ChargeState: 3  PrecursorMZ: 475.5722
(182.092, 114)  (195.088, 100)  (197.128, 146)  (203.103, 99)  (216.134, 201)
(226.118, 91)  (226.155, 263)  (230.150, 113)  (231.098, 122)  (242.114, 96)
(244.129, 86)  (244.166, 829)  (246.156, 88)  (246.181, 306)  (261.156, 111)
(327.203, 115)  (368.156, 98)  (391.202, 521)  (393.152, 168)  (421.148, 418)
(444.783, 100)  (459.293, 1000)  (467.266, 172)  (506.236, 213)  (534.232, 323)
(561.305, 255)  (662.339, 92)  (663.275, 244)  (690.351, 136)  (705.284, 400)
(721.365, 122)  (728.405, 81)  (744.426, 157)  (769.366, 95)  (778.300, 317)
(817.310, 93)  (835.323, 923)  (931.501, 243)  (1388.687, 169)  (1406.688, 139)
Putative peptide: EDGHLEDGLSKPK, 0.90
Formula: C60H97N17O23; Protein: Tubulin alpha-3 chain (TUB3, P09734); Organism: Saccharomyces cerevisiae; Order not fixed by the main ion series: E1-E6, D7-L9, S10-K11, P12-K13
Annotation: y4 459.29 | b8-H2O 835.32 | y2 244.17 | b4-H2O 421.15 | b5-H2O 534.23 | b7-H2O 778.30 | y2-H2O 226.16 | b6-H2O 663.28 | SK internal 216.13 | y7 744.43 | y4++ 230.15 | GH internal 195.09

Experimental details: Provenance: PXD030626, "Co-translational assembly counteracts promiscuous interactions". The specimen is from Saccharomyces cerevisiae. Sample details: material: affinity pull-down eluate. Digestion: trypsin. The mass spectrometer was Orbitrap Fusion Lumos. These are deconvoluted peaks, so an ion of higher charge, the precursor included, can appear at its 1+ m/z.